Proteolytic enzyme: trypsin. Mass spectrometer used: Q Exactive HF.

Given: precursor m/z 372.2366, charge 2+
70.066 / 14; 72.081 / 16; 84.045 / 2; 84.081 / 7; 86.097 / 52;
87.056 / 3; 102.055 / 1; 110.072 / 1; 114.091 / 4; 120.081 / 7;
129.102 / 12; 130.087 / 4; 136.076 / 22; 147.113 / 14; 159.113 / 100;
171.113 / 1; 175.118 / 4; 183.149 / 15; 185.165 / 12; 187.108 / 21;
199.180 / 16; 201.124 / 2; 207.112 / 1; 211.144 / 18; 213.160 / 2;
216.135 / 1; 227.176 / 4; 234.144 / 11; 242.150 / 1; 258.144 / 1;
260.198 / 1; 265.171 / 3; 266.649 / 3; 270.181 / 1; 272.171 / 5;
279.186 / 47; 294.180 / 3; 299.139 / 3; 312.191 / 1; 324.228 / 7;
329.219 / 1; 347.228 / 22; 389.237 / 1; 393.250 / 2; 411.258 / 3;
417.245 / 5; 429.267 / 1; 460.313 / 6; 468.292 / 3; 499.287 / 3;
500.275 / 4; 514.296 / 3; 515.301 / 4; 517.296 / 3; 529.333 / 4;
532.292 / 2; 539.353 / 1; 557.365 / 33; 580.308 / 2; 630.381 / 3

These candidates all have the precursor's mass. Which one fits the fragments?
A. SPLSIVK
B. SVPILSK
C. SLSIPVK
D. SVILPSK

SVPILSK, labeled B. How many b and y ions match? 1 for A, 7 for B, 2 for C and 5 for D.

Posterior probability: 0.98
Labelled peaks:
mz,ion
70.07,imm. P
72.08,imm. V
84.08,imm. K-NH3
86.10,imm. L/I
129.10,y1-H2O
130.09,y1-NH3
147.11,y1
159.11,a2
183.15,internal PI-CO
187.11,b2
199.18,internal IL-CO
201.12,internal LS
211.14,internal PI
216.14,y2-H2O
227.18,internal IL
234.14,y2
270.18,y5-H2O^2+
279.19,y5^2+
324.23,internal PIL
329.22,y3-H2O
347.23,y3
411.26,internal PILS
460.31,y4
539.35,y5-H2O
557.37,y5